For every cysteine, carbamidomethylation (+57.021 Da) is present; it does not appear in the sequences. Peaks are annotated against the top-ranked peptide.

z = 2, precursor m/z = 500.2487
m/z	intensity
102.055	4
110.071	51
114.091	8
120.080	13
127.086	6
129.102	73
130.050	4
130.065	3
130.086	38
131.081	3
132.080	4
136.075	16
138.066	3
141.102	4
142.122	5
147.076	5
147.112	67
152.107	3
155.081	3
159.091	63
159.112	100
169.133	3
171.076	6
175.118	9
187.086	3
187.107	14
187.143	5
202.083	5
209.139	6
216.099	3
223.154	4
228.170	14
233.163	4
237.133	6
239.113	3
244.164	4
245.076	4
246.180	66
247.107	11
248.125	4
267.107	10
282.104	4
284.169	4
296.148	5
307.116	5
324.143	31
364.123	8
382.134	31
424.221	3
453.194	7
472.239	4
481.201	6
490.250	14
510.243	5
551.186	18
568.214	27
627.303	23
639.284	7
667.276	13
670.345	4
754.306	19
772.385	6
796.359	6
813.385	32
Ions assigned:
ion	m/z
y1 +K	147.112
y2 +V	246.180
y4 +ED	490.250
y5 +H	627.303
y6 +W	813.385
b2 +SV	187.107
b4 +WH	510.243
b5 +E	639.284
b6 +D	754.306
y1-H2O	129.102
y1-NH3	130.086
y2-H2O	228.170
y4-H2O	472.239
y6-NH3	796.359
a2	159.112
HE-CO internal	239.113
ED internal	245.076
HE internal	267.107
WH-CO internal	296.148
WH internal	324.143
HED-H2O internal	364.123
HED internal	382.134
HEDV internal	481.201
WHED internal	568.214
immonium E	102.055
immonium H	110.071
immonium W	159.091
Peptide: SVWHEDVK
Confidence: 0.99
Mass error: +0.7 ppm; Share of listed intensity explained: 77%; Cleavages seen: 6 of 7; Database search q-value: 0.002; Precursor neutral mass: 998.483 Da; Residues the ladder does not order: S1-V2

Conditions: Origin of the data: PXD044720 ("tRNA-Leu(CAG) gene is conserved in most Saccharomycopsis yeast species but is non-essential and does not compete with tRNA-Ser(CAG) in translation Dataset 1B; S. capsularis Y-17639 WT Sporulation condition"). Taxon: Saccharomycopsis capsularis. The sample: strain: Y-17639; genotype: wild type; material: cells; medium: YM agar; time: 24 days; condition: sporulation. The protease used was trypsin. Spectra were acquired on Q Exactive. Fragment m/z values are singly charged equivalents where a charge could be assigned, and as recorded otherwise.